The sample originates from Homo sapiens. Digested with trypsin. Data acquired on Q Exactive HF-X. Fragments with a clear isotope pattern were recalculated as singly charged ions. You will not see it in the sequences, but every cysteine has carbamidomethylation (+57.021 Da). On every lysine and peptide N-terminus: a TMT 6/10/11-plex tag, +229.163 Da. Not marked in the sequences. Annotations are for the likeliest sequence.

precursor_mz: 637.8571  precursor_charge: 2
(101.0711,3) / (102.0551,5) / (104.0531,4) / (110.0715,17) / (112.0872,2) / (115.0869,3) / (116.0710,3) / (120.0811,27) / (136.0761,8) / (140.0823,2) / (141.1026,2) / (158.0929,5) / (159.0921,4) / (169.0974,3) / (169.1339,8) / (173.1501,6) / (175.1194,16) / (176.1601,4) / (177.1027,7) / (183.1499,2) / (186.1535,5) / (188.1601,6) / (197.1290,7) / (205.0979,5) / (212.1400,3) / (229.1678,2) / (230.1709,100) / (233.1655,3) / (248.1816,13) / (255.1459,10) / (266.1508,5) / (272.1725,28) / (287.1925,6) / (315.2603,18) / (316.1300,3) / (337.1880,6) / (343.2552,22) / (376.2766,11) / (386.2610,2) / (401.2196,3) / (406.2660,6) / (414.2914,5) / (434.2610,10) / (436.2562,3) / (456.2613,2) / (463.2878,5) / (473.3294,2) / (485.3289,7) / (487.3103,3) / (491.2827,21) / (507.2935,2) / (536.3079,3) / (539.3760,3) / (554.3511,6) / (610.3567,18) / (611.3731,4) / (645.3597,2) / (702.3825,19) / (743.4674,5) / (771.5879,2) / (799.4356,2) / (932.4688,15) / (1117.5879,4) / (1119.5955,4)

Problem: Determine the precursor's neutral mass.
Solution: 1273.700 Da, calculated as (m/z − 1.00728) × 2.

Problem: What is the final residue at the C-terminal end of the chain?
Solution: R (arginine).

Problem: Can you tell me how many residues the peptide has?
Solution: It contains 9 residues.

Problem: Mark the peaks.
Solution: y1 at 175.1194 | y2 at 272.1725 | y3 at 401.2196 | y8 at 932.4688 | b1 at 343.2552 | b3 at 539.3760 | b5 at 743.4674 | y1-NH3 at 158.0929 | y2-NH3 at 255.1459 | a1 at 315.2603 | imm E at 102.0551 | imm M at 104.0531 | imm R-NH3 at 112.0872 | imm F at 120.0811 | tag ion at 230.1709

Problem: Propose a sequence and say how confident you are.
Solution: LPVFGMEPR
Certainty: 99%

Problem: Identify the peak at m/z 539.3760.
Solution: Peak at m/z 539.3760, assigned b3: the first 3 residues (LPV), charge 1+.

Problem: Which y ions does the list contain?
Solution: y1, y2, y3 and y8.

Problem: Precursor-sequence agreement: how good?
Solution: Theoretical m/z = 637.8601, thus error = -4.6 ppm.